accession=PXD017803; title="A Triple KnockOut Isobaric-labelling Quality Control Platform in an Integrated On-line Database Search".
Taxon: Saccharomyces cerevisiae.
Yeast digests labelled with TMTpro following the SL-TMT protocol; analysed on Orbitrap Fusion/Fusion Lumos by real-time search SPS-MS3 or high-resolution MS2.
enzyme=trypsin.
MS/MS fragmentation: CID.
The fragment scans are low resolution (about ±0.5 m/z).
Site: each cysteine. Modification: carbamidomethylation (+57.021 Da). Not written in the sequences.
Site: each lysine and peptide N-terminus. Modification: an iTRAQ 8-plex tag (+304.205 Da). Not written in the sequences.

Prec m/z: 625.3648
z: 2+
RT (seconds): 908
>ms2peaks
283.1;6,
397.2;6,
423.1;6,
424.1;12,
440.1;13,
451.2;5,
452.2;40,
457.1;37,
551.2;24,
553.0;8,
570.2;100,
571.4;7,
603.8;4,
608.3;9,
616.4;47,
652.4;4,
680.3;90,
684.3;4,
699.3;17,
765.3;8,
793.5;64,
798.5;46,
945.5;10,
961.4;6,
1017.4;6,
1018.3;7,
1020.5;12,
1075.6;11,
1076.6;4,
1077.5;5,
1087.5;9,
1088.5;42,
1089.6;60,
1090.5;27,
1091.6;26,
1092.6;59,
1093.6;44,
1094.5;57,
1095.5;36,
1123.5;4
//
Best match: FVEIPANR
How sure: 99%
Runners-up: n/a
Modifications: only the fixed ones
Molecular formula: C50[13C]7H92N15[15N]O15
Calculated monoisotopic mass: 1248.7133 Da
Matched intensity: 53%
Bond coverage: 6 of 7
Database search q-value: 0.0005
Neutral mass: 1248.715 Da
Stretches of unproven order: P5-A6
Explained peaks:
| m/z | ion |
|---|---|
| 424.1 | a1 |
| 440.1 | y4-NH3 |
| 452.2 | b1 |
| 457.1 | y4 |
| 551.2 | b2 |
| 570.2 | y5 |
| 571.4 | y5 isotope |
| 616.4 | p-H2O 2+ |
| 652.4 | a3 |
| 680.3 | b3 |
| 699.3 | y6 |
| 793.5 | b4 |
| 798.5 | y7 |
| 961.4 | b6 |
| 1075.6 | b7 |
| 1076.6 | b7 isotope |